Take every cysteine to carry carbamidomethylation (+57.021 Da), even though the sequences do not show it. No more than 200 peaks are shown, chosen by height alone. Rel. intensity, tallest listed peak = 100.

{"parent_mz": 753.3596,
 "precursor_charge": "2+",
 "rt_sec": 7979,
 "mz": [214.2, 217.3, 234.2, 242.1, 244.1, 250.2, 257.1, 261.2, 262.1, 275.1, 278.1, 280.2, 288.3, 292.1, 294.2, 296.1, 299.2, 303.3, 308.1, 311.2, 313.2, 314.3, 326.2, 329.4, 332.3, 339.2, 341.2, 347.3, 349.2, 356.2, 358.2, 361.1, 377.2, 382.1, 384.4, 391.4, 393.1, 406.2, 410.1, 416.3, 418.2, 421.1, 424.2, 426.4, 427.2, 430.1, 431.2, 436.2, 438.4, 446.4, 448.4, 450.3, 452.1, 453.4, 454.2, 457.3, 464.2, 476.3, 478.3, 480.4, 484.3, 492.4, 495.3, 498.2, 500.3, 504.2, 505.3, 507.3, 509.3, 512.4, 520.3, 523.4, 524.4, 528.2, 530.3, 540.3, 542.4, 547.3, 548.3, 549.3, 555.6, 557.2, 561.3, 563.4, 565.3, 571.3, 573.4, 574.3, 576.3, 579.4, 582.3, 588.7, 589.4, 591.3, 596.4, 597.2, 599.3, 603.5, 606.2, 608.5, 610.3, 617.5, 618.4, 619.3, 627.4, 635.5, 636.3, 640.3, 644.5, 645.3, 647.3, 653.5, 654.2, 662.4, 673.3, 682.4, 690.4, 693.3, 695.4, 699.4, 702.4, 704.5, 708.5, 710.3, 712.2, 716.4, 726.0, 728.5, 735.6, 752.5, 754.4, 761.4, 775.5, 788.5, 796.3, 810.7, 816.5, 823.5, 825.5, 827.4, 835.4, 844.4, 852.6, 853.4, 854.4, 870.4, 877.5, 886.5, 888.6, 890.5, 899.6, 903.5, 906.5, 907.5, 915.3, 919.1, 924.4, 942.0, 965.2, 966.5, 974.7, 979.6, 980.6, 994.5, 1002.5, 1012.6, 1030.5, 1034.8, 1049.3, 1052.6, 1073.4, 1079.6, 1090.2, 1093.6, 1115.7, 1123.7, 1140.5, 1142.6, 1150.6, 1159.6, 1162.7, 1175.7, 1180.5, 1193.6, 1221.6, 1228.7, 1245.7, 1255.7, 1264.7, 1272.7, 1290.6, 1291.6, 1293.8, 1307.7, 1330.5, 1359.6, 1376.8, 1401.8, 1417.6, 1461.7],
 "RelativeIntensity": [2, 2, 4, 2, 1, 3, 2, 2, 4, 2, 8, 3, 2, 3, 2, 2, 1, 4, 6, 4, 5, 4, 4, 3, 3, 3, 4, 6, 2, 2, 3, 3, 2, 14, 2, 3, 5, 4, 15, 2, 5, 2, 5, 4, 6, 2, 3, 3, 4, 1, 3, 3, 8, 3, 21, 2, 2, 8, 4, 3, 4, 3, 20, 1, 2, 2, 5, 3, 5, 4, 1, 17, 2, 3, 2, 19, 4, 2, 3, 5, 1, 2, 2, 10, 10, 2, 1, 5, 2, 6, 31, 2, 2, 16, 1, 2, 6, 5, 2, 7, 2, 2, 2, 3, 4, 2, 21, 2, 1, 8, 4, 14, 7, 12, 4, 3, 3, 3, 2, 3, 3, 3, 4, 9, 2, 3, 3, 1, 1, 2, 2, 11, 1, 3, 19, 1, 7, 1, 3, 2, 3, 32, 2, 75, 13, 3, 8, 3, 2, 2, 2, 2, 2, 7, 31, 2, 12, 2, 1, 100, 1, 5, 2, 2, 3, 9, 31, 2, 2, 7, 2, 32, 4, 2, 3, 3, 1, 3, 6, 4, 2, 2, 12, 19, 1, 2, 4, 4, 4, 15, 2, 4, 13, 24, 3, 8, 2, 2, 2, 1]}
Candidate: VVNYDAVYQCFK
Probability correct: 0.99
PTMs: only the fixed ones; Elemental formula: C69H100N16O20S; Calculated mass: 1504.7021 Da; Error: +1.7 ppm; Precursor neutral mass: 1504.705 Da; Residues the ladder does not order: none
Assigned peaks:
  844.4 y6
  582.3 y4
  915.3 y7
  1030.5 y8
  1307.7 y10
  454.2 y3
  1193.6 y9
  591.3 b5
  924.4 b8
  662.4 b6
  761.4 b7
  565.3 y4-NH3
  563.4 a5
  1012.6 y8-H2O
  645.3 b6-NH3
  1359.6 b11
  476.3 b4
  907.5 b8-NH3
  1052.6 b9
  313.2 b3
  574.3 b5-NH3
  448.4 a4
  906.5 b8-H2O
  294.2 y2
  296.1 b3-NH3

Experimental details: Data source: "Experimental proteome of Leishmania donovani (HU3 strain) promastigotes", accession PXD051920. The analysed material came from Leishmania donovani. Proteins were proteolysed with trypsin. Measured on LTQ Orbitrap Velos. The fragment scans are low resolution (about ±0.5 m/z).